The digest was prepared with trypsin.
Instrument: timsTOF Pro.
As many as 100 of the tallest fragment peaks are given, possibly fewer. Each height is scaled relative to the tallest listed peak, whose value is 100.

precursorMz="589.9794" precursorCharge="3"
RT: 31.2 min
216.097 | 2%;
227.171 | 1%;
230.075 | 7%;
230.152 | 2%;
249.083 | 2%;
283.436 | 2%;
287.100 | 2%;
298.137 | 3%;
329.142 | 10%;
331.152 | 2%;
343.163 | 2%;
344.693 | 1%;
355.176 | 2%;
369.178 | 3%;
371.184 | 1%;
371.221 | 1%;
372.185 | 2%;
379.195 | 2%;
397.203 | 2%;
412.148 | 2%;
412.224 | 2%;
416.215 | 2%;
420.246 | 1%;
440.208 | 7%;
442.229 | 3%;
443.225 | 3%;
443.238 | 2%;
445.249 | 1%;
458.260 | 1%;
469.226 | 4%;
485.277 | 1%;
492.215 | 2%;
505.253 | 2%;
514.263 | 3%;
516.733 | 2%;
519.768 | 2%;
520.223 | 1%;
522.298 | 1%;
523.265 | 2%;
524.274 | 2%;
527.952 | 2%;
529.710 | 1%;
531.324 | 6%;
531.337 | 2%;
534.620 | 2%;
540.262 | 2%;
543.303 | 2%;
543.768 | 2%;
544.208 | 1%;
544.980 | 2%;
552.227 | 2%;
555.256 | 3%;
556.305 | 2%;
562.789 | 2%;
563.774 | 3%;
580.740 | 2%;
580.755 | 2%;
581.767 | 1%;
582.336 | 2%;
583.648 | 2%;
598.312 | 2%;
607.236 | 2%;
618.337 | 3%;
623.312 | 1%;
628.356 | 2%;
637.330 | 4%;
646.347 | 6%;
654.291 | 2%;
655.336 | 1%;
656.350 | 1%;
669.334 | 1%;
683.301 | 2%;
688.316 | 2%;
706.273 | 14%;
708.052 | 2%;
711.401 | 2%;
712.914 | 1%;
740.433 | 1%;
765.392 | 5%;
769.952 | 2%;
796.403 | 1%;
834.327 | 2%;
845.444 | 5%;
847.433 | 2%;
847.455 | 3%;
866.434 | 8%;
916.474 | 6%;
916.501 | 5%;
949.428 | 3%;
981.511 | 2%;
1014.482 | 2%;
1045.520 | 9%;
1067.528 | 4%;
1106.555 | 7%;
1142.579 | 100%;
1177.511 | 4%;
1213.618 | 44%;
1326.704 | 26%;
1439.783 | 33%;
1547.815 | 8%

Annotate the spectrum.
531.324 -> y4, 646.347 -> y5, 845.444 -> y7, 916.474 -> y8, 1045.520 -> y9, 523.265 -> y9++, 1142.579 -> y10, 1213.618 -> y11, 1326.704 -> y12, 1439.783 -> y13, 230.075 -> b2, 329.142 -> b3, 442.229 -> b4, 379.195 -> y6-NH3++, 514.263 -> y9-H2O++, 562.789 -> y10-H2O++, 598.312 -> y11-H2O++, 655.336 -> y12-NH3++, 711.401 -> y13-H2O++, 298.137 -> APE internal, 369.178 -> APEA internal

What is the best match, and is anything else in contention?
1) DNVLLAPEAAQDEVRK, 99%

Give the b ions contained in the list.
b2, b3 and b4.

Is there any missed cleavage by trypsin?
Total missed: 1 (after R15).